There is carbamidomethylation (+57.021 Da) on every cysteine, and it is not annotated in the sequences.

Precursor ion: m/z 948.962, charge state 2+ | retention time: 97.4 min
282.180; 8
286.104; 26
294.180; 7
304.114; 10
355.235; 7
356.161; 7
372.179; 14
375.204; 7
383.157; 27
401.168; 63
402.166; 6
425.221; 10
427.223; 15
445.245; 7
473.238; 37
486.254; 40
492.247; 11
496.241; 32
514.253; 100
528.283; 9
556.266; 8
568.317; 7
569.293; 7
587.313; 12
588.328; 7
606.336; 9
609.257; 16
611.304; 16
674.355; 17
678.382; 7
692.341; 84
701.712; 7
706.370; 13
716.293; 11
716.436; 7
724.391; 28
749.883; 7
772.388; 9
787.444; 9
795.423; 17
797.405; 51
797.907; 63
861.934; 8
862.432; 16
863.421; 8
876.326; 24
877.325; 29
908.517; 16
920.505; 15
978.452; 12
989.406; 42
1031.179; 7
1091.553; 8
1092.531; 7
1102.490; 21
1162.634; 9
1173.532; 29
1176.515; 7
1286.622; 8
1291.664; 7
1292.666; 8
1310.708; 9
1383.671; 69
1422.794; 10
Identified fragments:
m/z 282.18: internal PLA
m/z 286.10: b3-H2O
m/z 294.18: y2
m/z 304.11: b3
m/z 383.16: b4-H2O
m/z 401.17: b4
m/z 425.22: y3
m/z 486.25: a5
m/z 496.24: b5-H2O
m/z 514.25: b5
m/z 556.27: y4
m/z 611.30: b6
m/z 692.34: y11^2
m/z 706.37: b7-H2O
m/z 716.29: y5
m/z 724.39: b7
m/z 795.42: b8
m/z 797.41: y13^2
m/z 797.91: y13^2+i
m/z 861.93: y14^2
m/z 862.43: y14^2+i
m/z 876.33: y6
m/z 908.52: b9
m/z 989.41: y7
m/z 1102.49: y8
m/z 1173.53: y9
m/z 1286.62: y10
m/z 1383.67: y11
Sequence: SSEPIPLALICCMMFK
Est. probability: 99%
Elemental formula: C83H137N19O23S4
Calculated monoisotopic mass: 1895.9018 Da
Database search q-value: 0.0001
Precursor neutral mass: 1895.909 Da

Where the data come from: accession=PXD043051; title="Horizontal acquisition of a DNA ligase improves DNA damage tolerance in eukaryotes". Sample: Adineta vaga. Conditions of this sample: material: whole animal soluble protein extract. Protease for the digest: trypsin. Data were collected on timsTOF Pro.